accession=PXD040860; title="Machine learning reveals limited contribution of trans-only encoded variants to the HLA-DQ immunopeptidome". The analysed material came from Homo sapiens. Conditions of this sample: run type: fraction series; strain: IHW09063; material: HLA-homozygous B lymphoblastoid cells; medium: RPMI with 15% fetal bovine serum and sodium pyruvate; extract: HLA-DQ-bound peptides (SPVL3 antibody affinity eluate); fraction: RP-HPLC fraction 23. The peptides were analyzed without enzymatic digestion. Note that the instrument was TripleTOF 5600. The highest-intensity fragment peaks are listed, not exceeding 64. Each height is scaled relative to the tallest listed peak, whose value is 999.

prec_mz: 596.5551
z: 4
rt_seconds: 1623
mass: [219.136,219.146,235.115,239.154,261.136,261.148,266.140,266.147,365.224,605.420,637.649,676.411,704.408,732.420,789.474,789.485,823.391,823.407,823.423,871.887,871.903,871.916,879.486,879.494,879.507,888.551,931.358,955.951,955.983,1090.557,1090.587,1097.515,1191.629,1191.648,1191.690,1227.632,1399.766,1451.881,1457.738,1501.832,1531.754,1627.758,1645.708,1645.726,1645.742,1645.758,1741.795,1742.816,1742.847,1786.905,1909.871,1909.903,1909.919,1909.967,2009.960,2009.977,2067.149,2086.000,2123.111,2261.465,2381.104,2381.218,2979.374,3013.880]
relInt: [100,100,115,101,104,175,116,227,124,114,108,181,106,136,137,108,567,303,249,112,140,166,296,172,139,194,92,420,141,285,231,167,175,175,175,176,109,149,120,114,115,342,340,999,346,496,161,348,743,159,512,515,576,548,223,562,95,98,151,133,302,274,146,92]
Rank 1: HPDRIIFPNHACEDPPAVLLE, firm
PTMs: none
Mass error: +5.1 ppm
Matched intensity: 28%
Backbone bonds with an ion: 10 of 20
Protein's organism: Homo sapiens
Measured neutral mass: 2382.191 Da
Residues whose order the peaks leave open: H1-P2, D3-I6, P8-N9, A11-D14, P16-A17, L20-E21
Labelled peaks: 235.115 [b2] | 261.148 [y2] | 266.147 [internal-PPA] | 365.224 [internal-PPAV] | 637.649 [b17 3+] | 732.420 [b6] | 823.391 [b14 2+] | 871.903 [b15 2+] | 879.486 [b7] | 955.951 [b17 2+] | 1090.587 [b9] | 1227.632 [b10] | 1627.758 [b14-H2O] | 1645.758 [b14] | 1742.816 [b15] | 2009.960 [b18] | 2123.111 [b19]